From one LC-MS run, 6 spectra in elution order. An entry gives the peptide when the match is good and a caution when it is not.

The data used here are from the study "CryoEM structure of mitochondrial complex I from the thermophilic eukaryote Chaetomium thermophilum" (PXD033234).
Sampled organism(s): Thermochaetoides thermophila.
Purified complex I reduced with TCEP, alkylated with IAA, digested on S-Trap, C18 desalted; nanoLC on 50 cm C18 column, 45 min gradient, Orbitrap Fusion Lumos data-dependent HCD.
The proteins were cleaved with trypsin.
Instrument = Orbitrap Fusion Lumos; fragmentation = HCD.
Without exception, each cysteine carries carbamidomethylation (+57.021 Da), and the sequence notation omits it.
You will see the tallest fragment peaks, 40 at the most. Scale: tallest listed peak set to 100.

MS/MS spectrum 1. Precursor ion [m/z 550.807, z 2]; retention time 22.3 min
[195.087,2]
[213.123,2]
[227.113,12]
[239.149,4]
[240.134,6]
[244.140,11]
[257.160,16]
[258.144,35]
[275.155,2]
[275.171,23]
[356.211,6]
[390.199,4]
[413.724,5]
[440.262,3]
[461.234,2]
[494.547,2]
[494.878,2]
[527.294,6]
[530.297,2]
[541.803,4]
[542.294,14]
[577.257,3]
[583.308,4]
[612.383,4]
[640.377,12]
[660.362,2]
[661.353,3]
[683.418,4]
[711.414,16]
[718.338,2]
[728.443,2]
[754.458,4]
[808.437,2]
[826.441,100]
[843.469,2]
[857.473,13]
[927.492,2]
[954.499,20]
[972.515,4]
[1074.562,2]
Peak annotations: y2 (275.171), y3 (390.199), y4 (461.234), y6 (661.353), y8 (857.473), b2 (244.140), b4 (440.262), b5 (527.294), b6 (640.377), b7 (711.414), b7^2 (356.211), b8 (826.441), b8^2 (413.724), b9 (954.499), y2-18 (257.160), y2-17 (258.144), b2-17 (227.113), b8-18 (808.437), a6 (612.383), a7 (683.418), precursor-18^2 (541.803), precursor-17^2 (542.294), internal PVSLAD (583.308)
Call: SRPVSLADQK (prob. 99%)
Modified residues: none
Share of listed intensity explained: 88%
Bond coverage: 7 of 9

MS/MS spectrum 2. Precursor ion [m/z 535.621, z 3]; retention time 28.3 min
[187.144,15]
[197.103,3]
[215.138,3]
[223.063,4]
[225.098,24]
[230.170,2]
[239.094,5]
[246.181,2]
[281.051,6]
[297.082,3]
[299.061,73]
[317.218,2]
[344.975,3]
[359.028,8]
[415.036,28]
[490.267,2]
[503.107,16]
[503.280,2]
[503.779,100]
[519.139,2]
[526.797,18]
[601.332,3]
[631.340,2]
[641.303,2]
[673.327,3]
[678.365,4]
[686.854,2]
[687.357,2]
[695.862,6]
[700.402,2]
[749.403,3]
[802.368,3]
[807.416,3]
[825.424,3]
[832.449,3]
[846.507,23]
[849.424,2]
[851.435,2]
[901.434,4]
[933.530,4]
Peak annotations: y7 (832.449), y11^2 (631.340), y12^2 (695.862), b2 (215.138), y12-18^2 (686.854), y12-17^2 (687.357), a2 (187.144)
Call: TLESQLTTVKNENK (prob. 60%)

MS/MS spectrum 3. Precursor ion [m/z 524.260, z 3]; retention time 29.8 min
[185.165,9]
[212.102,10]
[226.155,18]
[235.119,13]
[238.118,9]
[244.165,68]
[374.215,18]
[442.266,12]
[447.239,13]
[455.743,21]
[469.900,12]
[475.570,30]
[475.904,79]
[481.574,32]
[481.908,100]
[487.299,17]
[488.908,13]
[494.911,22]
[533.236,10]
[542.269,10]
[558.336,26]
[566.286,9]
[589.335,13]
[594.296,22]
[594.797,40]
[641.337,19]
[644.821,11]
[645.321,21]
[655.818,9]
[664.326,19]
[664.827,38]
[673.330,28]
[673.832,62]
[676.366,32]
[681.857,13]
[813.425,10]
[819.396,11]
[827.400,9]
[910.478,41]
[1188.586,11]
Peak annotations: y2 (244.165), y4 (442.266), y5 (589.335), y6 (676.366), y7 (813.425), y8 (910.478), y8^2 (455.743), y11^2 (594.296), y12^2 (644.821), y13^2 (673.330), y14^3 (481.574), y2-18 (226.155), y13-18^2 (664.326), internal GPG (212.102), internal PGTGGY (533.236)
Call: AGPGTGGYPHSFPTPK (prob. 99%)
Modified residues: none
Share of listed intensity explained: 36%
Bond coverage: 10 of 15

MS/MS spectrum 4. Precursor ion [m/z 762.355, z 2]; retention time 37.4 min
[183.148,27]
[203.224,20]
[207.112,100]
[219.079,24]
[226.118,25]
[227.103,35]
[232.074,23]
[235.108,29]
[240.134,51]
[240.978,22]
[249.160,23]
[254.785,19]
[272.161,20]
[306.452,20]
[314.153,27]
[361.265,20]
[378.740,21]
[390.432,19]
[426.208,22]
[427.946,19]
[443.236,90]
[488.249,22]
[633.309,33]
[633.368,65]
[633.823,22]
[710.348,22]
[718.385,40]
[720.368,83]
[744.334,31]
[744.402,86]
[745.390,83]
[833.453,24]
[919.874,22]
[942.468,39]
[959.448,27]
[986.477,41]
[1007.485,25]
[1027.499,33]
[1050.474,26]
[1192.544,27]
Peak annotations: y4 (443.236), y9 (1050.474), y11 (1192.544), b2 (219.079), y4-17 (426.208), y9-64 (986.477), b3-18 (314.153)
Call: MSLAASEM[Oxidation]LMPGNR (prob. 65%); else MSLAASEMLM[Oxidation]PGNR (prob. 25%)

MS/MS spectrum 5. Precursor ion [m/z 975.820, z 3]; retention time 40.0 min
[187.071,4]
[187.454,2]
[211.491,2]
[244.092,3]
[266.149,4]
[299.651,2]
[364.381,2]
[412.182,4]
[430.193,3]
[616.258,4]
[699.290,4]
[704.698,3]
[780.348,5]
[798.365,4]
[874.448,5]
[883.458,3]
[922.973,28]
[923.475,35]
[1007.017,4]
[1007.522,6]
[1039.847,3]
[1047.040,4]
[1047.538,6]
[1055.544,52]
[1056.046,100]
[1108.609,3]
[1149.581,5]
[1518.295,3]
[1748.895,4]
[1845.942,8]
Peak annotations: y7 (874.448), y9 (1149.581), y16^2 (922.973), y18^2 (1007.017), y19^2 (1055.544), b2 (187.071), b3 (244.092), b5 (430.193), b7 (616.258), y19-17^2 (1047.040), b5-18 (412.182), b8-18 (699.290), b9-18 (798.365), internal PPA (266.149), y16^2 isotope (923.475), y18^2 isotope (1007.522), y19-17^2 isotope (1047.538), y19^2 isotope (1056.046)
Call: GEGSVADTVPPAPPSTANKFQNAISQWR (prob. 90%)
Modified residues: none
Share of listed intensity explained: 87%
Bond coverage: 9 of 27

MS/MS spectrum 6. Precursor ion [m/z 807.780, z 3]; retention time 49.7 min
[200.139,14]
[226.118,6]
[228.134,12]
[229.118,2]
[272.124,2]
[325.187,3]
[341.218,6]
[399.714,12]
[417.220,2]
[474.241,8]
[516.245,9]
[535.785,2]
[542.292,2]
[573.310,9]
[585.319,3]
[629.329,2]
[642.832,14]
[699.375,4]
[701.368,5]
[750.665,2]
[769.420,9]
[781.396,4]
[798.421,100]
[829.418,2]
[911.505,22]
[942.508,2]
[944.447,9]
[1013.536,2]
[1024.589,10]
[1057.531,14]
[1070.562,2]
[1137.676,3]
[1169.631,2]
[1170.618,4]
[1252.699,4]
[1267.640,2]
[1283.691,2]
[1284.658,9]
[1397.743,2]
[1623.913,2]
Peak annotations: y4 (417.220), y5 (474.241), y6 (573.310), y7 (701.368), y8 (798.421), y8^2 (399.714), y9 (911.505), y10 (1024.589), y11 (1137.676), y12 (1252.699), b2 (228.134), b3 (341.218), b7 (769.420), b9 (1013.536), b10 (1070.562), b10^2 (535.785), b11 (1169.631), b11^2 (585.319), b12 (1284.658), b12^2 (642.832), b13 (1397.743), b13^2 (699.375), b15 (1623.913), y8-17 (781.396), b12-17 (1267.640), a2 (200.139), internal PQ (226.118), internal ID (229.118), internal GVD (272.124), internal PQV (325.187), internal PFGVD (516.245), internal PFGVDL (629.329)
Call: NLIDKNAPFGVDLLLPQVGGNAR (prob. 99%)
Modified residues: none
Share of listed intensity explained: 89%
Bond coverage: 14 of 22